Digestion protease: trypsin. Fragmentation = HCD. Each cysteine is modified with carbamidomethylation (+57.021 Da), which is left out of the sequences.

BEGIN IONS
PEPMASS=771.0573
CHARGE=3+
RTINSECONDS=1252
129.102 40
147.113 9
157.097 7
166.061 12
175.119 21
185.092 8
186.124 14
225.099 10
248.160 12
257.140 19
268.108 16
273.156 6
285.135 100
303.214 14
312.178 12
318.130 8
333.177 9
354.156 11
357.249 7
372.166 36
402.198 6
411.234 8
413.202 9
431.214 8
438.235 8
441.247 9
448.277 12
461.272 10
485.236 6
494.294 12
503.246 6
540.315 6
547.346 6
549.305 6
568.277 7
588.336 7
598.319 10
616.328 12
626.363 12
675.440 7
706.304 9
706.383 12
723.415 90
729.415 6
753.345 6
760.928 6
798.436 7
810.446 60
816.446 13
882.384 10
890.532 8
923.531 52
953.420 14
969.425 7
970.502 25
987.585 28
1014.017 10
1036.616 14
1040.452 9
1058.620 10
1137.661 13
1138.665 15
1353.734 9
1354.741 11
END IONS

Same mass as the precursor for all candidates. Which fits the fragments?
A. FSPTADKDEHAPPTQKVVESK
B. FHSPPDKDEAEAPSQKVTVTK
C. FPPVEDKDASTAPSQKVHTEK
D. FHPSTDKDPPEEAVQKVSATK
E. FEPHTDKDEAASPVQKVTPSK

The answer is B. Looking at matched b and y ions, we get 1 for A, 13 for B, 2 for C, 4 for D and 1 for E.

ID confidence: confident, 99%
Annotated peaks:
285.135  b2
129.102  y1-H2O
372.166  b3
987.585  y9
970.502  y18++
257.140  a2
448.277  y4
248.160  y2
494.294  y9++
354.156  b3-H2O
1014.017  y19++
1058.620  y10
441.247  internal PSQK
147.113  y1
438.235  internal PPDK
890.532  y8
675.440  y6
540.315  internal PSQKV
547.346  y5
Likely interfering peptide: GKSETILSPPPEKR, 2+, precursor 769.93. Ions: y1 175.119, b2 186.124, b3 273.156, y2 303.214, b4 402.198, b5 503.246, b6 616.328, y5 626.363, y6 723.415, b7 729.415, y7 810.446, b8 816.446, y8 923.531, y9 1036.616, y10 1137.661, y12 1353.734